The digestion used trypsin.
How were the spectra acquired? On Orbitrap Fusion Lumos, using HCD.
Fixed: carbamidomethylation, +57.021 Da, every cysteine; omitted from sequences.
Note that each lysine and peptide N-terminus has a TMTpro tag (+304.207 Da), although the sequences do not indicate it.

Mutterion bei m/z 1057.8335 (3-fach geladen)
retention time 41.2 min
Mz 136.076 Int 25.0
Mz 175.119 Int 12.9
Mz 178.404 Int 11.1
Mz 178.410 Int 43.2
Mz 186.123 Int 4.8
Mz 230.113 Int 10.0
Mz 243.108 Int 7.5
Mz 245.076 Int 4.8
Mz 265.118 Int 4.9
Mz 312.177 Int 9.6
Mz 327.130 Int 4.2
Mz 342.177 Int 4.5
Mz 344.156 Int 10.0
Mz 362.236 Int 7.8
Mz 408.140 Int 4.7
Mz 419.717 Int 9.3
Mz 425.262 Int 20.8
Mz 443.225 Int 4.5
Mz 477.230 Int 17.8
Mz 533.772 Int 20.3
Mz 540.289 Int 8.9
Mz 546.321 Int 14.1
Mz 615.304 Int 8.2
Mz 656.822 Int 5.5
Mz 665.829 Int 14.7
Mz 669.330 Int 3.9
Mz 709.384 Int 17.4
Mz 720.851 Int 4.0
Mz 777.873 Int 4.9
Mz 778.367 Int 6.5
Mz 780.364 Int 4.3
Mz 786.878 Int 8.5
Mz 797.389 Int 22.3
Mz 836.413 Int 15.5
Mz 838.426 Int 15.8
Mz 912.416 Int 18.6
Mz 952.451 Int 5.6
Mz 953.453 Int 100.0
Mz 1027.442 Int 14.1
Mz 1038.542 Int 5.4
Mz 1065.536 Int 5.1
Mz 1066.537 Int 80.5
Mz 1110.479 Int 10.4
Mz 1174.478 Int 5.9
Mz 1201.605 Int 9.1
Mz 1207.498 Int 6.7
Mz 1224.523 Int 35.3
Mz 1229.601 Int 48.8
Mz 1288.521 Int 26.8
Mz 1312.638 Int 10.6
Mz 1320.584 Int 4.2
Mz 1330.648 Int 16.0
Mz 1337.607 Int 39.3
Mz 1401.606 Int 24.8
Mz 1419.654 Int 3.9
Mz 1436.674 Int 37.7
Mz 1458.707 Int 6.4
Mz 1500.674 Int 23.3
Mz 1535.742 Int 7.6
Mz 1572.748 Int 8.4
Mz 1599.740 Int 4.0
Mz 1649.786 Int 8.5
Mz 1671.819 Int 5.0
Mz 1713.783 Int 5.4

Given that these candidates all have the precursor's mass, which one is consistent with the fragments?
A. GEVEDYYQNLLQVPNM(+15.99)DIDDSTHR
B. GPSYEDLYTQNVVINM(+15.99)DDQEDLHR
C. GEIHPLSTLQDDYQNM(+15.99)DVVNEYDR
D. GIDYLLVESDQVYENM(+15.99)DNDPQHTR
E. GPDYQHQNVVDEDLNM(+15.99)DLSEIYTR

Choose B, GPSYEDLYTQNVVINM(+15.99)DDQEDLHR. Per candidate, the matched b and y ions number 3 for A, 25 for B, 2 for C, 2 for D and 2 for E.

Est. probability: 0.99
Fragment assignments: y1 = 175.119 | y2 = 312.177 | y3 = 425.262 | y4 = 540.289 | y5 = 669.330 | y6 = 797.389 | y7 = 912.416 | y8 = 1027.442 | y9 = 1174.478 | y10 = 1288.521 | y11 = 1401.606 | y12 = 1500.674 | y13 = 1599.740 | y14 = 1713.783 | b1 = 362.236 | b3 = 546.321 | b4 = 709.384 | b5 = 838.426 | b6 = 953.453 | b7 = 1066.537 | b8 = 1229.601 | b9 = 1330.648 | b10 = 1458.707 | b11 = 1572.748 | b12 = 1671.819 | y6-NH3 = 780.364 | y9-CH4SO = 1110.479 | y10-CH4SO = 1224.523 | y11-CH4SO = 1337.607 | y12-CH4SO = 1436.674 | y13-CH4SO = 1535.742 | y14-CH4SO = 1649.786 | b9-H2O = 1312.638 | a7 = 1038.542 | a8 = 1201.605 | int. TQ = 230.113 | int. QN = 243.108 | int. ED = 245.076 | int. YT = 265.118 | int. QNV = 342.177 | int. TQN = 344.156 | int. YED = 408.140 | int. TQNV = 443.225 | immonium Y = 136.076